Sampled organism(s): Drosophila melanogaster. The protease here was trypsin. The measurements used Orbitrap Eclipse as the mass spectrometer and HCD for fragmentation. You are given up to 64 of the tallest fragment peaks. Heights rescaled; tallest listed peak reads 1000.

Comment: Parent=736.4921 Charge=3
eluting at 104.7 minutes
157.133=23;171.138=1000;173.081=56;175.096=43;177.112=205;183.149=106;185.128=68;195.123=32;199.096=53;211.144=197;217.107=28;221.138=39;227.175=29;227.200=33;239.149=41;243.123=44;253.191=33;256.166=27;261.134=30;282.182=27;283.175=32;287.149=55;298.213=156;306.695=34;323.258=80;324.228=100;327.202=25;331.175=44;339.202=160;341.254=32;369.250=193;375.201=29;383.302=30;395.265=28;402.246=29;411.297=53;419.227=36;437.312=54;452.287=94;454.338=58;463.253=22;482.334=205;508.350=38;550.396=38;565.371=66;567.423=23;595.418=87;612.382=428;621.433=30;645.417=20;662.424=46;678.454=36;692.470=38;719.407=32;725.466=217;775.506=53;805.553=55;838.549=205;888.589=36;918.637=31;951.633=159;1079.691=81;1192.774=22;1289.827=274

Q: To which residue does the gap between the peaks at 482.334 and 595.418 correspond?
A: Observed 113.084, residue mass 113.084, matched to leucine or isoleucine (L/I).

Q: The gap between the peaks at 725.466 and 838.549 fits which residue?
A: The observed gap, 113.083, agrees with the residue mass of leucine or isoleucine (L/I), 113.084.

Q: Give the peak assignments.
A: 402.246 y4, 612.382 y6, 306.695 y6²⁺, 725.466 y7, 838.549 y8, 951.633 y9, 1079.691 y10, 1192.774 y11, 1289.827 y12, 645.417 y12²⁺, 185.128 b2, 298.213 b3, 411.297 b4, 482.334 b5, 595.418 b6, 692.470 b7, 805.553 b8, 918.637 b9, 157.133 a2, 383.302 a4, 454.338 a5, 567.423 a6, 282.182 AIP internal, 324.228 IPL internal, 339.202 PLQ internal, 369.250 ALLA internal, 395.265 LAIP internal, 437.312 IPLI internal, 452.287 IPLQ internal, 565.371 PLQLI internal, 662.424 PLIPLQ internal, 678.454 PLQLIL internal

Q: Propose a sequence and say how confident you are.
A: LALLAIPLIPLQLILPLAVGR
Assignment confidence: 0.99

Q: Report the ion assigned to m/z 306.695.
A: You are looking at y6²⁺ at m/z 306.695, which corresponds to the last 6 residues (PLAVGR), charge 2+.

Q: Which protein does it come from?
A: Uncharacterized protein, isoform C (Dmel\CG9706, A0A4D6K3L8), residues 319 to 339 (shared; other genes: 1).

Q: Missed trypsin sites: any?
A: Zero.